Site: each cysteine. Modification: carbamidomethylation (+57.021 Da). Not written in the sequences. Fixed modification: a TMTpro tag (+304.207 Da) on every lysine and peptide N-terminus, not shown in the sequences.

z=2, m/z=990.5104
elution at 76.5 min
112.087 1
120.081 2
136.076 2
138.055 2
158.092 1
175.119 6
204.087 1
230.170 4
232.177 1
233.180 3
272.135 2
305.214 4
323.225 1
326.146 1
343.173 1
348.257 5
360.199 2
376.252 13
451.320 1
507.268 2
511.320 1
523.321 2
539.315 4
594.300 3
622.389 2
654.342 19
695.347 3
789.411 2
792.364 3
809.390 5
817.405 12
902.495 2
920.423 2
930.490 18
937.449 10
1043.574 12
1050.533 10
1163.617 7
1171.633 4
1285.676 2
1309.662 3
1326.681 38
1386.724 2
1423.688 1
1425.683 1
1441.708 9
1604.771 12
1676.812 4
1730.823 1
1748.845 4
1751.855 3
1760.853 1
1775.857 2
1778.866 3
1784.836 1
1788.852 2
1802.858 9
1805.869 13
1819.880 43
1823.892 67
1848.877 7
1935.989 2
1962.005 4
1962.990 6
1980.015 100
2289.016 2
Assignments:
1980.02 → precursor
1326.68 → y11
654.34 → b3
930.49 → b5
376.25 → b1
817.41 → b4
1604.77 → y13
1043.57 → b6
937.45 → y8
1050.53 → y9
1441.71 → y12
1163.62 → y10
175.12 → y1
809.39 → y7
348.26 → a1
539.32 → b2
305.21 → tag ion
1171.63 → b7
695.35 → y6
594.30 → y5
1309.66 → y11-NH3
792.36 → y7-NH3
920.42 → y8-NH3
272.14 → y2-NH3
789.41 → a4
902.50 → a5
507.27 → y4
1386.72 → b9
1285.68 → b8
120.08 → F immonium
360.20 → y3
136.08 → Y immonium
511.32 → a2
1423.69 → y12-H2O
343.17 → y3-NH3
158.09 → y1-NH3
112.09 → R-NH3 immonium
Suggested sequence: AYDYLIQNTSFANR
Confidence: 99%
Could also be: none
PTMs: only the fixed ones
Elemental formula: C83[13C]7H135N21[15N]2O27
Calculated monoisotopic mass: 1979.0073 Da
Precursor error: -0.5 ppm
Explained intensity: 63%
Cleavages seen: 12 of 13
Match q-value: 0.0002
Protein: Tripeptidyl-peptidase 2 (Tpp2, Q64560)
Location: 507-520

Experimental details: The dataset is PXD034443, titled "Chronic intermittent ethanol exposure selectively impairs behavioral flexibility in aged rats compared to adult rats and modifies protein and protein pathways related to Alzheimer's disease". The sample analysed here came from Rattus norvegicus. Conditions of this sample: material: hippocampus; time: aged (70 weeks old at start); tmt mix: ethanol gavage and water gavage rats; fraction: 8. The peptides come from proteins digested with trypsin. MS/MS acquired on Q Exactive HF.